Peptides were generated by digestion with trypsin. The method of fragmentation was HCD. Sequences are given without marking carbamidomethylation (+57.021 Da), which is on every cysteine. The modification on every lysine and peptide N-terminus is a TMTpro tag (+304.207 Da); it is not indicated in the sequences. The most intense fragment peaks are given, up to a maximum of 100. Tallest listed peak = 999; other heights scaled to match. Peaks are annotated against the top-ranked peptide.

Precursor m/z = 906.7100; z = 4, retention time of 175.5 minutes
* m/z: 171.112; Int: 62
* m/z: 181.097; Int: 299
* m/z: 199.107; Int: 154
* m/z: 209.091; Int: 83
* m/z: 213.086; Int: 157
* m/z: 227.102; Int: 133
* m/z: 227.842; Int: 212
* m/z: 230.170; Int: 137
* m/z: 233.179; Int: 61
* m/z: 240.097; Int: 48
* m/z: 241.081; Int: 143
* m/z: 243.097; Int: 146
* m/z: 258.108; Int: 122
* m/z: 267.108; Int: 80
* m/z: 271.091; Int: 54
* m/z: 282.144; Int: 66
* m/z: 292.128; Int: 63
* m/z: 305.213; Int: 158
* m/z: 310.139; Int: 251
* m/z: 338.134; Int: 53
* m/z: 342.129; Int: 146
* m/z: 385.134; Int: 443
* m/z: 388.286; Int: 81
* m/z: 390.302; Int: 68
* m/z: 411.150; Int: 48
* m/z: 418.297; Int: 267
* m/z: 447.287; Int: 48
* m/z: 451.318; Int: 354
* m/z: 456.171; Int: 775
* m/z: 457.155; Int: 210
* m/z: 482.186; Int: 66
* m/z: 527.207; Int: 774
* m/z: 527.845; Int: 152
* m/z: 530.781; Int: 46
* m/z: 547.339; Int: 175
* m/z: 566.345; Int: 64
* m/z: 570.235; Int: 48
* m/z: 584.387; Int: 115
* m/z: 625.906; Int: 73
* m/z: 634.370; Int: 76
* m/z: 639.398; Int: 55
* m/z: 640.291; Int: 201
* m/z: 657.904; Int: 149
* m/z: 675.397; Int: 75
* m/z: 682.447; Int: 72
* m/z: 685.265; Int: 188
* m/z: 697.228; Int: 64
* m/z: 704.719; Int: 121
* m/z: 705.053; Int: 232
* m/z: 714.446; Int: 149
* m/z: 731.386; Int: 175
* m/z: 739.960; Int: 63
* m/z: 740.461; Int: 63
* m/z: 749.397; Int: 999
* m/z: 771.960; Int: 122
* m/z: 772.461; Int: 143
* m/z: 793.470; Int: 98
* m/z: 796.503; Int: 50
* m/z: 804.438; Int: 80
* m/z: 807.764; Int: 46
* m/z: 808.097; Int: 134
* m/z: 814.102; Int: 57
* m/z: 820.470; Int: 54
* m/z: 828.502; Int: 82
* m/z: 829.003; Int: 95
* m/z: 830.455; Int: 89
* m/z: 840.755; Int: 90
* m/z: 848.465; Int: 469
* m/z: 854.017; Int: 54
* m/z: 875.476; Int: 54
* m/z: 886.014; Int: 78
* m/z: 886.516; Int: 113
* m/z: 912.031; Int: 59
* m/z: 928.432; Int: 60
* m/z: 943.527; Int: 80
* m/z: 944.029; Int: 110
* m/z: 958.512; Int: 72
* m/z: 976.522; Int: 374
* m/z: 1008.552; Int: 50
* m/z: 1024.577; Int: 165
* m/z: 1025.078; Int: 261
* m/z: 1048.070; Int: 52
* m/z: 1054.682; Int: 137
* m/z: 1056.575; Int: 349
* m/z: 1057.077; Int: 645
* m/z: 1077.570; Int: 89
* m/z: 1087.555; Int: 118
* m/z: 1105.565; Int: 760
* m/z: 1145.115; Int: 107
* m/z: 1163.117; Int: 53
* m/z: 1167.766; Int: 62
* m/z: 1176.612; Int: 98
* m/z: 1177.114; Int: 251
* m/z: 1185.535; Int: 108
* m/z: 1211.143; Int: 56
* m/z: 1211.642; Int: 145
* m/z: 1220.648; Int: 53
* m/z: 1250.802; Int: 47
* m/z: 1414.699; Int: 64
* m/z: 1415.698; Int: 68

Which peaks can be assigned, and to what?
{"749.40": "b4+", "1105.57": "b7+", "1057.08": "y13++ 13C", "848.47": "b5+", "976.52": "b6+", "451.32": "y1+", "1056.58": "y13++", "418.30": "b1+", "1025.08": "y13-CH4SO++ 13C", "705.05": "y13+++ 13C", "457.16": "internal PEDD", "685.27": "internal PEDDLD", "731.39": "b4-H2O+", "547.34": "b2+", "1024.58": "y13-CH4SO++", "305.21": "intact tag", "527.85": "y4++", "714.45": "y7++", "657.90": "y6++", "342.13": "internal PED", "1211.64": "y16-H3PO4++ 13C", "772.46": "y8++ 13C", "1054.68": "y4+", "771.96": "y8++", "704.72": "y13+++", "1087.56": "b7-H2O+", "584.39": "y5++", "886.52": "y10++ 13C", "944.03": "y11++ 13C", "829.00": "y9++ 13C", "830.46": "b5-H2O+", "1077.57": "a7+", "828.50": "y9++", "943.53": "y11++", "886.01": "y10++", "634.37": "b3+", "625.91": "y6-CH4SO++", "682.45": "y7-CH4SO++", "958.51": "b6-H2O+", "390.30": "a1+", "1415.70": "b10-H3PO4+ 13C", "1414.70": "b10-H3PO4+", "740.46": "y8-CH4SO++ 13C", "739.96": "y8-CH4SO++", "1167.77": "y5+", "1211.14": "y16-H3PO4++", "820.47": "a5+", "854.02": "y10-CH4SO++", "1048.07": "y13-NH3++", "796.50": "y9-CH4SO++", "570.24": "internal PEDDL", "1250.80": "y6-CH4SO+"}

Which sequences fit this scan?
IESDVQEPT(ph)EPEDDLDIM(ox)LGNKK
Posterior probability: 99%

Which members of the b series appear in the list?
b1, b2, b3, b4, b5, b6 and b7.

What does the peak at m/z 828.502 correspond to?
m/z 828.502 is identified as y9++, representing the last 9 residues (LDIMLGNKK), charge 2+.